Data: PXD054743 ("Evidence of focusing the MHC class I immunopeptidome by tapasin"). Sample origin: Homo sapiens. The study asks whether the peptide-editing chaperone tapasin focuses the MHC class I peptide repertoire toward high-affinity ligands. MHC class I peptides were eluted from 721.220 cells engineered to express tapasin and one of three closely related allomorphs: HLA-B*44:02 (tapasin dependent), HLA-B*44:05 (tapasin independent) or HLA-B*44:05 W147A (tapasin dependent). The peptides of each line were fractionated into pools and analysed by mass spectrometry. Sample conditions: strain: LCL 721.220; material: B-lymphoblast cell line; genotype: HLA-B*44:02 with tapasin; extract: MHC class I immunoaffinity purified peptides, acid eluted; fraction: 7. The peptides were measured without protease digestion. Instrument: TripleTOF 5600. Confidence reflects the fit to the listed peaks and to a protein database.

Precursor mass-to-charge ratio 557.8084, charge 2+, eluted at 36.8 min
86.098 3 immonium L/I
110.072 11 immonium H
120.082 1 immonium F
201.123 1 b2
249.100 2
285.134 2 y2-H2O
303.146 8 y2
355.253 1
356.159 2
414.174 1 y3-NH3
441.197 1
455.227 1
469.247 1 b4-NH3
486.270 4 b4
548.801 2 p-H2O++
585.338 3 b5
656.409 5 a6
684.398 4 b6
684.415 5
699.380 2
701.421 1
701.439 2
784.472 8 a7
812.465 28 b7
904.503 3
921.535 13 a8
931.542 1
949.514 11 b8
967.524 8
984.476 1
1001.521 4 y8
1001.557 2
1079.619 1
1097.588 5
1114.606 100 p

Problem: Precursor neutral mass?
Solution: Applying (m/z − 1.00728) × 2 yields 1113.602 Da.

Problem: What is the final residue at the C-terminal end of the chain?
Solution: Phenylalanine, F.

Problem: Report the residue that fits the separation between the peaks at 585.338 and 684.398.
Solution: For a gap of 99.060, the match is valine (V), with residue mass 99.068.

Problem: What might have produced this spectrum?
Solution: ISERVVQHF [almost certain]

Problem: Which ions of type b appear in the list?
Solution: b2, b4, b5, b6, b7 and b8.

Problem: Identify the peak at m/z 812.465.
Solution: That's b7 at m/z 812.465, in other words the first 7 residues (ISERVVQ), charge 1+.

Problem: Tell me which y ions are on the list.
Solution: y2 and y8.

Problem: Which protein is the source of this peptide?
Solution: Inositol 1,4,5-trisphosphate-gated calcium channel ITPR2 (ITPR2, Q14571), residues 1288 to 1296.